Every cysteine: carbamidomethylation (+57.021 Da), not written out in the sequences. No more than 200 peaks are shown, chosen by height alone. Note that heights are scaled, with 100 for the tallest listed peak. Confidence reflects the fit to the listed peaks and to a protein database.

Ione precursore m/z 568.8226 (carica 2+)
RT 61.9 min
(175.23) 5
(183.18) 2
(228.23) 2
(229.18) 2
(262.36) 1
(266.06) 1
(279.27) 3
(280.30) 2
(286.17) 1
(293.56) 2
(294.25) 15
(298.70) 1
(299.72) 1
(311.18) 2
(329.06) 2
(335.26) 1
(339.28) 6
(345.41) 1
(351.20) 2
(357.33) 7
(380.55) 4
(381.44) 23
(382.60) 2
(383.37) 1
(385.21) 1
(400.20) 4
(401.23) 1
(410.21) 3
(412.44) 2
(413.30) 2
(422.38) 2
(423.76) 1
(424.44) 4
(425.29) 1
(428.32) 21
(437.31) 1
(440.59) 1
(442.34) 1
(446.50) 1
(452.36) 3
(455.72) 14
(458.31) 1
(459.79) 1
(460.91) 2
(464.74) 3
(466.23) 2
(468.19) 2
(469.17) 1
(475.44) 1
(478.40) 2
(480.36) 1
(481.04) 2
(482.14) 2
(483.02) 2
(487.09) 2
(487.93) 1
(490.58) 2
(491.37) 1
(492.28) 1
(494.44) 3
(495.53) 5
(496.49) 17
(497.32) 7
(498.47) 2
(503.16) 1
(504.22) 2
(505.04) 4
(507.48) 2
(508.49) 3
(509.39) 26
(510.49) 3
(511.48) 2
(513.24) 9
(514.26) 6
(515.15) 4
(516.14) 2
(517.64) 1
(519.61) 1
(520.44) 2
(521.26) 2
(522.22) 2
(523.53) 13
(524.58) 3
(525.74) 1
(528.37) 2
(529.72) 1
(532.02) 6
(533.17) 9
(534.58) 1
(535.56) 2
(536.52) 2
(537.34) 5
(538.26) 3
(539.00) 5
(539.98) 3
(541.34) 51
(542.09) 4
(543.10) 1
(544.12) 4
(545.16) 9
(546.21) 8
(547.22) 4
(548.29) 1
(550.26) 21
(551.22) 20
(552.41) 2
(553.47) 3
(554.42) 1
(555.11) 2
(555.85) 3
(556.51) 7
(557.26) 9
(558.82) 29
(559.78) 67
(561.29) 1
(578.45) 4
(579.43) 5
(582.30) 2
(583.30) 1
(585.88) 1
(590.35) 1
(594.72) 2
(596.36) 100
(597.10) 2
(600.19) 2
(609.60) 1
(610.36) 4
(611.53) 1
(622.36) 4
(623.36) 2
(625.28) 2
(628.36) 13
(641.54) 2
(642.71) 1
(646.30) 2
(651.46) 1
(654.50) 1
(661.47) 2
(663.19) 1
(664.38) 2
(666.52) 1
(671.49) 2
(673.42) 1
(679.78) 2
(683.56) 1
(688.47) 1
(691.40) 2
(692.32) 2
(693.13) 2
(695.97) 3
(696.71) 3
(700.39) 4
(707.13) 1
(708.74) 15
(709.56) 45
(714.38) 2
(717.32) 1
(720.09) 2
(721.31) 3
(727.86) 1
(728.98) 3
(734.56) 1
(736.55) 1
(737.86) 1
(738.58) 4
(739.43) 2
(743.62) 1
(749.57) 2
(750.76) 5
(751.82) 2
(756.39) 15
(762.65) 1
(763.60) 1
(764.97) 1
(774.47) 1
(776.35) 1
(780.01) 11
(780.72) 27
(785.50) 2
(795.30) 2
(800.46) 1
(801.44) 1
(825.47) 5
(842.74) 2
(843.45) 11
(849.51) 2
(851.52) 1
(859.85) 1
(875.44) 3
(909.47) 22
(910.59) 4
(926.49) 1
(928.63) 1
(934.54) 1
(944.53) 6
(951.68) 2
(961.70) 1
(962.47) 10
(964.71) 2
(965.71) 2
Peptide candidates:
#1 AGVEAISQSLR(+6), 99%
PTMs: a heavy SILAC label on R11 | Chemical formula: C41[13C]6H83N15O17 | Calculated monoisotopic mass: 1135.6293 Da | Intensity explained: 42% | Cleavages seen: 7 of 10 | Taxon: Saccharomyces cerevisiae | Neutral mass: 1135.631 Da
Peak annotations:
mz,ion
228.23,b3
294.25,y2
339.28,b4-H2O
357.33,b4
410.21,b5-H2O
428.32,b5
509.39,y4
510.49,y4 iso1
541.34,b6
559.78,p-H2O(2+)
578.45,y5-H2O
596.36,y5
610.36,b7-H2O
611.53,b7-H2O iso1
628.36,b7
709.56,y6
756.39,b8
825.47,b9-H2O
843.45,b9
909.47,y8
910.59,y8 iso1

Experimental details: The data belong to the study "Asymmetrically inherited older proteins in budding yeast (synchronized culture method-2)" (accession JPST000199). The sample material stems from Saccharomyces cerevisiae. The sample: run type: fraction series; material: mother cells; time: one synchronized cell cycle from virgin G1 cells; fraction: 10. The protease here was trypsin. Spectrometer: LTQ Orbitrap. MS2 resolution: low (0.5 m/z tolerance).